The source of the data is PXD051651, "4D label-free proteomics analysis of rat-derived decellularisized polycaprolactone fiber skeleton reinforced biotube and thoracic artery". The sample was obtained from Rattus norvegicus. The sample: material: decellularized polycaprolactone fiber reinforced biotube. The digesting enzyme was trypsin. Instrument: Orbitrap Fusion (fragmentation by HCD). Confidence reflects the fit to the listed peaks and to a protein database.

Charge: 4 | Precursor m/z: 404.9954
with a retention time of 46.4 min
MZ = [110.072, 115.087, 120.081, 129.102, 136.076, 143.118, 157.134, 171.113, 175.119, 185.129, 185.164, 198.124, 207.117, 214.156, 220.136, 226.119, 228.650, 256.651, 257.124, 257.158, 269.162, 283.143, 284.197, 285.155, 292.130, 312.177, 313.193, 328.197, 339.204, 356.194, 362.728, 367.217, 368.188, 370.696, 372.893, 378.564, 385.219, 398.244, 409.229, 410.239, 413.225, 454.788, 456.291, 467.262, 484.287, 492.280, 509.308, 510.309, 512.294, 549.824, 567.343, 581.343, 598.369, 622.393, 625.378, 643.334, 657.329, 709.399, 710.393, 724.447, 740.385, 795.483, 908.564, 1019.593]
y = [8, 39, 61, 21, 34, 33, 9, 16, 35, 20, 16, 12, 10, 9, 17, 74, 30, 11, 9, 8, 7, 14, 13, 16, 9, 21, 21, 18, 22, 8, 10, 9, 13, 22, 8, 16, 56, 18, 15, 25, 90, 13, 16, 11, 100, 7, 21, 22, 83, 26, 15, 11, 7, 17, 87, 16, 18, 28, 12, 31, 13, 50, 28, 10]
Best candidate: KAQGVPQIAVLVTHR
Reliability: 0.99
Chemical formula: C72H125N23O19 | Calculated monoisotopic mass: 1615.9522 Da | Precursor error: +0.2 ppm | Matched intensity: 71% | Bonds covered: 12 of 14 | Source protein: Collagen alpha-5(VI) chain (Col6a5, A0A0G2JTX7) | Location: 360-374 | Residues whose order the peaks leave open: K1-Q3
Peaks accounted for: 484.29 -> b5; 413.23 -> y3; 625.38 -> y5; 512.29 -> y4; 226.12 -> internal PQ; 385.22 -> b4; 795.48 -> y7; 175.12 -> y1; 143.12 -> internal AV-CO; 724.45 -> y6; 709.40 -> b7; 908.56 -> y8; 410.24 -> internal PQIA; 339.20 -> internal PQI; 312.18 -> y2; 509.31 -> internal PQIAV; 313.19 -> y5^2; 185.13 -> internal IA; 398.24 -> y7^2; 328.20 -> b3; 622.39 -> internal PQIAVL; 285.16 -> internal QGV; 456.29 -> a5; 171.11 -> internal AV; 378.56 -> y10^3; 567.34 -> y10^2; 454.79 -> y8^2; 284.20 -> internal IAV; 198.12 -> internal PQ-CO; 256.65 -> y4^2; 467.26 -> b5-NH3; 581.34 -> b6; 207.12 -> y3^2; 1019.59 -> y9-NH3; 362.73 -> y6^2; 257.12 -> internal AQG; 157.13 -> internal IA-CO; 110.07 -> imm(H); 356.19 -> internal AQGV